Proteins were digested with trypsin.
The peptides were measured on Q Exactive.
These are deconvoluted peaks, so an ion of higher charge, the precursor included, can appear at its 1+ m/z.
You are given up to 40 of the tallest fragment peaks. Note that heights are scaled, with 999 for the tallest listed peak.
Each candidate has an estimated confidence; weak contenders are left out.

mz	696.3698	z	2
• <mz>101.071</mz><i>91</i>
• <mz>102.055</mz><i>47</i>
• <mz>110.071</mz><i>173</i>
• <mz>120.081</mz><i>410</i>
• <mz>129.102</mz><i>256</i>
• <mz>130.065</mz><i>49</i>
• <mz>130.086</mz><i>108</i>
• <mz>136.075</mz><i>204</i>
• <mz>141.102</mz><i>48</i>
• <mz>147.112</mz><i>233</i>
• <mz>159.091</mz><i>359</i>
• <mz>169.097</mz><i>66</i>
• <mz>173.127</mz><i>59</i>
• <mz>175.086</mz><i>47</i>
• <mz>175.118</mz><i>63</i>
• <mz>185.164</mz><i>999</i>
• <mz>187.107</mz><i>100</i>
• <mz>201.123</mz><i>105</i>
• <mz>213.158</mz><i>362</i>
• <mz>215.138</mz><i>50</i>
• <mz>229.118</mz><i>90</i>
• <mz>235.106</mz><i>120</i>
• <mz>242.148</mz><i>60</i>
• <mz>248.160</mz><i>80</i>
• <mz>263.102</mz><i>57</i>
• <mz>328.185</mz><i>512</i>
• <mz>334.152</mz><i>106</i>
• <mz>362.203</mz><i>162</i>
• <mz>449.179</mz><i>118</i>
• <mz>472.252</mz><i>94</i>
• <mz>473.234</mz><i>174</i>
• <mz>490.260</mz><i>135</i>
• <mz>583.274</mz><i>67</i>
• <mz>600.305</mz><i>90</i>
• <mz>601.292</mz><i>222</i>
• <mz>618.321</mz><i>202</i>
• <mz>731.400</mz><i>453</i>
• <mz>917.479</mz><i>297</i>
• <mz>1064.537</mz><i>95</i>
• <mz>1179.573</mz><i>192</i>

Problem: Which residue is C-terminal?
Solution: It is lysine (K).

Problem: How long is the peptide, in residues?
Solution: 11 residues long.

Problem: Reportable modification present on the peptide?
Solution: No, none.

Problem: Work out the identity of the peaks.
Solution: 101.07 [immonium Q] | 120.08 [immonium F] | 129.10 [y1-H2O] | 130.09 [y1-NH3] | 147.11 [y1] | 159.09 [immonium W] | 185.16 [a2] | 201.12 [int(LD-CO)] | 213.16 [b2] | 229.12 [int(LD)] | 235.11 [int(DF-CO)] | 242.15 [int(LQ)] | 248.16 [y2] | 263.10 [int(DF)] | 328.19 [b3] | 334.15 [int(FW)] | 362.20 [y3] | 449.18 [int(DFW)] | 472.25 [y4-H2O] | 473.23 [y4-NH3] | 490.26 [y4] | 600.31 [y5-H2O] | 601.29 [y5-NH3] | 618.32 [y5] | 731.40 [y6] | 917.48 [y7] | 1064.54 [y8] | 1179.57 [y9]

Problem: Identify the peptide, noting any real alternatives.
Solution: VLDFWLQQNTK, very high, 99%

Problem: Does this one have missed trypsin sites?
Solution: None.